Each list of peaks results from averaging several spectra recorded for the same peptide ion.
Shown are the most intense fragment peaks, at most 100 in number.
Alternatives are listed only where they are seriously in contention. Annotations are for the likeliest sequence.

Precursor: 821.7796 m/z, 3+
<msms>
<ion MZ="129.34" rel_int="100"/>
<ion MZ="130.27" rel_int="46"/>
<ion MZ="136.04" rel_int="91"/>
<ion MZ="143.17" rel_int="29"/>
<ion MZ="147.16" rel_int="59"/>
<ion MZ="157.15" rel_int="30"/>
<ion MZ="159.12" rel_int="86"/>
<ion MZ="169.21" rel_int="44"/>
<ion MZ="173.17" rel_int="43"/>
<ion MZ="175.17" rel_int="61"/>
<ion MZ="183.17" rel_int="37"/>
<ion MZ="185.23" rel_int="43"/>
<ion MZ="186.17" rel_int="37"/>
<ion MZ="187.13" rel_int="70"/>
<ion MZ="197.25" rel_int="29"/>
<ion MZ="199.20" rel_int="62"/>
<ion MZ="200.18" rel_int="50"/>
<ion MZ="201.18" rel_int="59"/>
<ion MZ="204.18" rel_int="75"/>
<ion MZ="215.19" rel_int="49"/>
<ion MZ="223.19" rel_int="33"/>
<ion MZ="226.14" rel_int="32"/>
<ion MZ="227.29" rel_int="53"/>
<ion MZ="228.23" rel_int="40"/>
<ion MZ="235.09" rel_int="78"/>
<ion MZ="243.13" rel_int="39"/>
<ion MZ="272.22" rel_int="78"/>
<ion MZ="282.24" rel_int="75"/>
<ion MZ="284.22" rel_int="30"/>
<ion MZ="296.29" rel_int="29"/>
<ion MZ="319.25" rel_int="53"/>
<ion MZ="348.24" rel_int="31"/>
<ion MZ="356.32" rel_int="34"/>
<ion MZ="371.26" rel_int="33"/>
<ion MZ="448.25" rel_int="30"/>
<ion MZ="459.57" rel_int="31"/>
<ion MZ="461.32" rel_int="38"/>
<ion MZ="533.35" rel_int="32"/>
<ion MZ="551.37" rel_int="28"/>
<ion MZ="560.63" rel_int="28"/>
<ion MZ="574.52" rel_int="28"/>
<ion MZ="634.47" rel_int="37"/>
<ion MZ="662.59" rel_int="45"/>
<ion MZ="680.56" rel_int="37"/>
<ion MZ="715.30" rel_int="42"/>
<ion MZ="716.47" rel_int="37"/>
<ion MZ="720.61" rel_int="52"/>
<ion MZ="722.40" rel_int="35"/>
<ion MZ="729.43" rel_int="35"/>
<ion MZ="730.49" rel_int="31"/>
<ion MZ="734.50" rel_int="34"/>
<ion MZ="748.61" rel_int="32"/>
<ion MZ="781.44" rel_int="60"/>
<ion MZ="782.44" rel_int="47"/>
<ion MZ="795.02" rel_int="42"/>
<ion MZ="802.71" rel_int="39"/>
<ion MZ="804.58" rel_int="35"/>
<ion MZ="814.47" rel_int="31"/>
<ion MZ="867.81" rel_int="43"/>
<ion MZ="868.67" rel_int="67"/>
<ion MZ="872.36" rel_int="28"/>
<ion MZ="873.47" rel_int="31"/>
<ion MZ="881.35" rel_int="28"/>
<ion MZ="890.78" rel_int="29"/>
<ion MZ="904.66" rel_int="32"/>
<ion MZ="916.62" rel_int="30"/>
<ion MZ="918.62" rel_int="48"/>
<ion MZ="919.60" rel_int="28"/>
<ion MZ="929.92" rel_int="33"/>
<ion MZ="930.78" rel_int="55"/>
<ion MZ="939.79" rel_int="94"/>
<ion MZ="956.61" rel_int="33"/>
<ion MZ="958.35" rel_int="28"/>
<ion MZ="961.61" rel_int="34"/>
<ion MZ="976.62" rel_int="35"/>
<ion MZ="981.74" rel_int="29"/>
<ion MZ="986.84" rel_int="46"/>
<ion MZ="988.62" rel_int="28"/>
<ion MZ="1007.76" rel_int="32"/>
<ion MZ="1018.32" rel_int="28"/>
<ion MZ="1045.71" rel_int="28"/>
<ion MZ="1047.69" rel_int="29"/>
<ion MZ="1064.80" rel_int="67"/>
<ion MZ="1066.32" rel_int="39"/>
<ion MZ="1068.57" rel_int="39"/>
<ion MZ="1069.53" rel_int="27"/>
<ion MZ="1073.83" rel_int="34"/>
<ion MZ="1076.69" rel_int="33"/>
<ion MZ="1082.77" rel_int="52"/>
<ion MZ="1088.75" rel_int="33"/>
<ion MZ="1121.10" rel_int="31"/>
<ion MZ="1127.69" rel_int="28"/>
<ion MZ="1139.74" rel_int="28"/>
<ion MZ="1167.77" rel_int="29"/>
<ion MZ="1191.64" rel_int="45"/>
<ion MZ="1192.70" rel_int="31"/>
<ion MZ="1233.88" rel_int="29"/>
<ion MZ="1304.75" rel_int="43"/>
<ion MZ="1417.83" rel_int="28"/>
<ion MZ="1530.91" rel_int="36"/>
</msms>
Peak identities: y(1) +K = 147.16 | y(2) +G = 204.18 | y(3) +N[Deamidated] = 319.25 | y(5) +TL = 533.35 | y(7) +TF = 781.44 | y(8) +H = 918.62 | y(10) +SA = 1076.69 | y(11) +D = 1191.64 | y(12) +I = 1304.75 | y(13) +L = 1417.83 | y(14) +L = 1530.91 | y(16)²⁺ +HI = 890.78 | y(17)²⁺ +P = 939.79 | y(20)²⁺ +ATN = 1082.77 | y(20)³⁺ = 722.40 | b(2) +VS = 187.13 | b(4) +IA = 371.26 | b(3)-H2O = 282.24 | b(9)-NH3 = 916.62 | a(2) = 159.12 | a(3) = 272.22 | y(8) isotope = 919.60 | y(11) isotope = 1192.70
Shortlist:
1. VSIATNPHILLIDSAHTFTLN[Deamidated]GK	near certain, 99%
Explained intensity: 28%

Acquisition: Species of origin: Zea mays. Fragmentation was done with HCD. Fragment tolerance: 0.5 m/z.